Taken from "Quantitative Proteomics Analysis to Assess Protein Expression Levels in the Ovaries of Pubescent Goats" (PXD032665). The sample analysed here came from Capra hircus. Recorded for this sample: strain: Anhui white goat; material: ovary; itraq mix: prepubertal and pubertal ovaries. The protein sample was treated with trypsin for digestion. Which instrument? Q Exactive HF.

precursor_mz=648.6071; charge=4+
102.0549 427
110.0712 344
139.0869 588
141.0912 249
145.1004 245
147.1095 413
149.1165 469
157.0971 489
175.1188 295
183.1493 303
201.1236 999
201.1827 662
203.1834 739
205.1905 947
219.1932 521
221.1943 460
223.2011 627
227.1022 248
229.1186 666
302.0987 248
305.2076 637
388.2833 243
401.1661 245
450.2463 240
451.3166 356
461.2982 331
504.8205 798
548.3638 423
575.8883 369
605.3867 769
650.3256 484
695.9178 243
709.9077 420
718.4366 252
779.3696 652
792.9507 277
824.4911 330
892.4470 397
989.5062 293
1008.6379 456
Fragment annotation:
175.1188  y1 +R
450.2463  y3 +FQ
650.3256  y5 +AE
779.3696  y6 +E
892.4470  y7 +L
989.5062  y8 +P
1008.6379  b3 +(+304.21)-K(+304.21)RD
504.8205  b3^2
709.9077  b7^2
792.9507  b9-H2O^2
401.1661  SEPS internal
102.0549  imm(E)
Peptide call: (+304.21)-K(+304.21)RDPPSEPSPLEAEFQR
Posterior probability: 0.99
Other possibilities: none found
Modified residues: an iTRAQ 8-plex tag on the N-terminus and an iTRAQ 8-plex tag on K1 | Calculated monoisotopic mass: 2590.3965 Da | Precursor mass error: +1.1 ppm | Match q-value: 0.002 | Observed mass: 2590.399 Da | Order not shown by the fragments: K1-D3, P4-E7, P8-S9, A13-E14, F15-Q16